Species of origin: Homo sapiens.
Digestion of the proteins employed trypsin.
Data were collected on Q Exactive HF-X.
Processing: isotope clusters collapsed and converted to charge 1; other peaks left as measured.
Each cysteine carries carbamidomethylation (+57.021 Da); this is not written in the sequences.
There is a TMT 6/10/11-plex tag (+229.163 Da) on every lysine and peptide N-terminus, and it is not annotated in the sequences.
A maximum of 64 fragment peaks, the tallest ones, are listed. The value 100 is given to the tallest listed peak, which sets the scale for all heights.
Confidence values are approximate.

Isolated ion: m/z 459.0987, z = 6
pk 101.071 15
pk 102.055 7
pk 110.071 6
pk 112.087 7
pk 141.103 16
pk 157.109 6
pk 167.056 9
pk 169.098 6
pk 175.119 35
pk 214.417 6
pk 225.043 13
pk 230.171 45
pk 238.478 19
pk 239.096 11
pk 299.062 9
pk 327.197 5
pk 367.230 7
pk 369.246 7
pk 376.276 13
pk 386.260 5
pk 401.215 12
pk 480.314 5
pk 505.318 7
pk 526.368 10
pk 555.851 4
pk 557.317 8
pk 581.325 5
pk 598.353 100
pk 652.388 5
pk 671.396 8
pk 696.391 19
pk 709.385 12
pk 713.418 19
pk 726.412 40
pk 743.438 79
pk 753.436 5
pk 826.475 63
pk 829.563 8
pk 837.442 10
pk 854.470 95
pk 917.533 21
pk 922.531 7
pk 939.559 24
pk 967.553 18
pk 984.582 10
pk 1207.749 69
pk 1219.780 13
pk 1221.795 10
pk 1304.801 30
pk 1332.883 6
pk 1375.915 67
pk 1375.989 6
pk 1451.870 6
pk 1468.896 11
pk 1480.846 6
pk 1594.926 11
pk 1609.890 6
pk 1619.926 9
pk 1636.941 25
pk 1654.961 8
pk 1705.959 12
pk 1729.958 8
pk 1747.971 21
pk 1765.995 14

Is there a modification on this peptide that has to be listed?
Negative.

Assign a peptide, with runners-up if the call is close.
RPDQQLQGEGKIIDRRPER, confident, 99%

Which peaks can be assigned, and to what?
101.071 (imm. Q) | 102.055 (imm. E) | 112.087 (imm. R-NH3) | 157.109 (y1-H2O) | 175.119 (y1) | 230.171 (tag ion) | 238.478 (y5^3) | 401.215 (y3) | 557.317 (y4) | 581.325 (b3-NH3) | 598.353 (b3) | 696.391 (y5-NH3) | 709.385 (b4-NH3) | 713.418 (y5) | 726.412 (b4) | 826.475 (a5) | 837.442 (b5-NH3) | 854.470 (b5) | 939.559 (a6) | 967.553 (b6) | 1451.870 (y10-NH3) | 1468.896 (y10) | 1636.941 (y12-H2O) | 1654.961 (y12) | 1765.995 (y13-NH3)

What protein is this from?
SERPINE1 mRNA-binding protein 1 (SERBP1, Q8NC51), residues 112 to 130.

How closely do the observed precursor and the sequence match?
The computed m/z is 459.0992; the error is therefore -1.0 ppm.

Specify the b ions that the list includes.
b3, b4, b5 and b6.